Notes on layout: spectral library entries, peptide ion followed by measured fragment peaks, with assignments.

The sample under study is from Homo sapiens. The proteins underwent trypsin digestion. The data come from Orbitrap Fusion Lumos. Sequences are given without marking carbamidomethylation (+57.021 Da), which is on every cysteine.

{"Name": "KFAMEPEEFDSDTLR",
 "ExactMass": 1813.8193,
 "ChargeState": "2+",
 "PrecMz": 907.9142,
 "m_z": [147.113, 155.118, 175.118, 178.216, 195.113, 203.084, 231.149, 251.148, 257.125, 276.169, 347.205, 359.204, 370.207, 389.250, 402.249, 413.970, 428.286, 452.249, 458.239, 478.248, 515.323, 531.294, 540.303, 579.297, 591.308, 604.774, 607.291, 776.371, 794.385, 853.407, 890.451, 902.461, 982.450, 1074.520, 1111.496, 1174.534, 1175.561, 1184.552, 1208.539, 1274.612, 1284.616, 1286.598, 1319.602, 1331.744, 1337.593, 1342.623, 1344.654, 1345.659, 1443.707, 1468.618, 1536.212, 1539.660, 1563.784, 1686.720, 1687.744],
 "y": [3, 4, 12, 13, 3, 4, 4, 3, 9, 4, 6, 4, 8, 12, 5, 3, 5, 5, 4, 5, 4, 5, 3, 7, 22, 6, 21, 4, 5, 9, 5, 4, 8, 7, 3, 4, 9, 4, 100, 5, 5, 6, 8, 4, 21, 4, 4, 12, 4, 14, 4, 23, 5, 10, 8],
 "annotation": ["", "", "y1", "", "", "internal AM", "", "", "", "b2", "b3", "", "", "y3", "", "", "", "", "", "b4", "", "", "", "a5", "y5", "y10++", "b5", "", "", "y7", "", "", "y8", "", "y9", "", "", "", "y10", "", "", "", "", "", "y11", "", "", "", "", "y12", "", "y13", "", "y14", ""]}
Estimated probability: 99%

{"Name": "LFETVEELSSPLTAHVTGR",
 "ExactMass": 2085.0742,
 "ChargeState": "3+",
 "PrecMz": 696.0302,
 "m_z": [159.091, 173.128, 178.195, 183.148, 201.123, 213.087, 215.139, 229.118, 231.097, 232.140, 233.164, 241.083, 242.148, 243.134, 249.124, 259.092, 261.128, 261.159, 274.118, 277.118, 312.155, 322.188, 330.165, 333.188, 358.160, 360.155, 371.203, 372.174, 378.164, 390.202, 432.257, 433.206, 441.197, 459.212, 473.239, 476.271, 484.276, 491.249, 519.789, 538.324, 554.292, 563.303, 565.333, 569.316, 583.345, 597.358, 619.844, 631.323, 640.352, 675.371, 684.357, 739.883, 741.398, 748.890, 854.478, 896.437, 913.964, 951.536, 1038.570, 1125.601, 1238.683, 1367.728, 1496.759, 1497.785],
 "y": [8, 12, 22, 12, 7, 9, 8, 9, 10, 7, 68, 7, 7, 9, 7, 19, 5, 31, 6, 11, 9, 5, 7, 19, 9, 12, 5, 6, 8, 8, 11, 6, 8, 12, 9, 30, 9, 7, 20, 6, 6, 9, 5, 21, 11, 8, 11, 8, 20, 6, 6, 5, 31, 11, 10, 6, 6, 100, 34, 58, 16, 9, 7, 7],
 "annotation": ["", "internal TV-CO", "", "", "internal TV", "internal ET-H2O", "internal LT", "internal VE", "internal ET", "y2", "a2", "internal EE-H2O", "", "internal EL", "internal FE-CO", "internal EE", "", "b2", "", "internal FE", "internal ETV-H2O", "", "internal ETV", "y3", "internal VEE", "internal FET-H2O", "y7++", "internal EEL", "internal FET", "b3", "y4", "", "", "", "b4-H2O", "y9++", "", "b4", "y10++", "", "", "y11++", "", "y5", "", "", "y12++", "", "y6", "", "", "y14-H2O++", "y7", "y14++", "y8", "", "", "y9", "y10", "y11", "y12", "y13", "y14", ""]}
Estimated probability: 99%